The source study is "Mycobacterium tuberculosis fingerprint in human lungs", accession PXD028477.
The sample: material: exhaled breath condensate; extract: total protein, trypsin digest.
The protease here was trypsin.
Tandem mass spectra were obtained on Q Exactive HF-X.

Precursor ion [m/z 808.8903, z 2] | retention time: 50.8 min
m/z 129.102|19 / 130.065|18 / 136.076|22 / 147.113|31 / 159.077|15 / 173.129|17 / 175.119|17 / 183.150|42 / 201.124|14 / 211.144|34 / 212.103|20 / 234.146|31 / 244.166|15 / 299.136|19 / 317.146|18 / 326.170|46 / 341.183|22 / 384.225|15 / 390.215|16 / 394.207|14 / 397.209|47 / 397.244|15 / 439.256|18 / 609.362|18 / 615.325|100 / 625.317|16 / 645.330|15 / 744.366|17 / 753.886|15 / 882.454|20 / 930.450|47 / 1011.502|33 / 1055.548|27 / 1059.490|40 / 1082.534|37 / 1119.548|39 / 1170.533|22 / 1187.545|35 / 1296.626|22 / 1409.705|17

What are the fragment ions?
ion	m/z
y1 +K	147.113
y3 +GW	390.215
y5 +PQ	615.325
y6 +E	744.366
y7 +W	930.450
y8 +E	1059.490
y9 +Q	1187.545
b2 +AS	159.077
b4 +AS	317.146
y1-18	129.102
y9-17	1170.533
b3-18	212.103
b4-18	299.136

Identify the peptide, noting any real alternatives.
ASASLQEWEPQGWK
Estimated confidence: near certain

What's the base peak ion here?
For m/z 615.325, the assignment is y5: the last 5 residues (PQGWK), charge 1+.